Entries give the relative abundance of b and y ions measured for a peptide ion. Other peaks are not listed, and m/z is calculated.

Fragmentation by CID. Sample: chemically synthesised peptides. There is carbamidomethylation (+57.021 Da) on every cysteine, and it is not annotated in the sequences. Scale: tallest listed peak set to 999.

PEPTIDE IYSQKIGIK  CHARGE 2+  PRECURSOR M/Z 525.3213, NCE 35
277.155=150 b2
317.218=80 y3
343.732=10 y6^2
364.187=30 b3
387.248=280 y7^2
430.302=90 y4
468.779=609 y8^2
492.245=20 b4
558.397=70 y5
620.340=20 b5
686.456=90 y6
733.424=60 b6
773.488=999 y7
790.446=30 b7
903.530=100 b8
936.551=90 y8

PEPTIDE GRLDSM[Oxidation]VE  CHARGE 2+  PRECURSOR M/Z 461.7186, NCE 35
148.060=300 y1
214.130=10 b2
247.129=260 y2
327.214=10 b3
338.658=80 b6^2
388.192=769 b7^2
394.164=30 y3
433.208=20 y7^2
442.241=70 b4
481.196=40 y4
529.273=30 b5
596.223=20 y5
676.308=450 b6
709.307=30 y6
775.377=999 b7

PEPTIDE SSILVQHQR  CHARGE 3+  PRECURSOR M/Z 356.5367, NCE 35
175.119=190 y1
284.651=20 y4^2
288.155=40 b3
303.178=20 y2
334.185=150 y5^2
390.727=490 y6^2
401.239=30 b4
440.236=20 y3
447.246=999 b8^2
490.785=170 y8^2
568.295=10 y4

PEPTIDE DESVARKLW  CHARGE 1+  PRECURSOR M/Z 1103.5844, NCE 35
446.276=20 y3
658.315=70 b6
673.414=30 y5
772.483=20 y6
786.410=90 b7
859.515=360 y7
899.495=90 b8
988.557=999 y8

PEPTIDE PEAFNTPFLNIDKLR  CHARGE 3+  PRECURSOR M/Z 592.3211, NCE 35
227.103=80 b2
298.140=40 b3
379.730=20 y6^2
416.298=30 y3
436.272=20 y7^2
445.208=20 b4
509.806=10 y8^2
531.325=80 y4
558.332=90 y9^2
559.251=70 b5
608.856=60 y10^2
644.409=30 y5
660.299=30 b6
665.878=120 y11^2
739.412=230 y12^2
758.452=90 y6
774.930=999 y13^2
839.452=250 y14^2
871.536=30 y7
904.420=30 b8
1018.604=20 y8
1115.657=40 y9